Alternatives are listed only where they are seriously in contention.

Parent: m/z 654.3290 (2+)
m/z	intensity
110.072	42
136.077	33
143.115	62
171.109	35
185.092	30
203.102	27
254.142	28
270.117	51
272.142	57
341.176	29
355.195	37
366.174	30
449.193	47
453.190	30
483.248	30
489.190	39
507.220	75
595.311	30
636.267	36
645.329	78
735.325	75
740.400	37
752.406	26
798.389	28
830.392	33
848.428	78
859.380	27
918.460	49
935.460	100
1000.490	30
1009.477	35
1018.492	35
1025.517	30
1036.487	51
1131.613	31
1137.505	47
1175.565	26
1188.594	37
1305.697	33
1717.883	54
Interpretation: GITTSIVEHSYT (0.99)
Formula: C57H90N14O21
Bonds covered: 8 of 11
Protein's organism: Homo sapiens
Order taken from the database: G1-T3, H9-S10
Identified fragments: {"110.072": "imm(H)", "136.077": "imm(Y)", "185.092": "internal-TT-H2O", "203.102": "internal-TT", "355.195": "b4-H2O", "507.220": "y4", "636.267": "y5", "645.329": "precursor-H2O^2+", "735.325": "y6", "830.392": "y7-H2O", "848.428": "y7", "935.460": "y8", "1018.492": "y9-H2O", "1025.517": "b10", "1036.487": "y9", "1188.594": "b11"}

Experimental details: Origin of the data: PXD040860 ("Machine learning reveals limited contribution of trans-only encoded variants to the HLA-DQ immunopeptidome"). Taxon: Homo sapiens. Conditions of this sample: run type: fraction series; strain: IHW09052; material: HLA-homozygous B lymphoblastoid cells; medium: RPMI with 15% fetal bovine serum and sodium pyruvate; extract: HLA-DQ-bound peptides (SPVL3 antibody affinity eluate); fraction: RP-HPLC fraction 20. The peptides were not produced by a protease digestion step. Acquisition was done on TripleTOF 5600.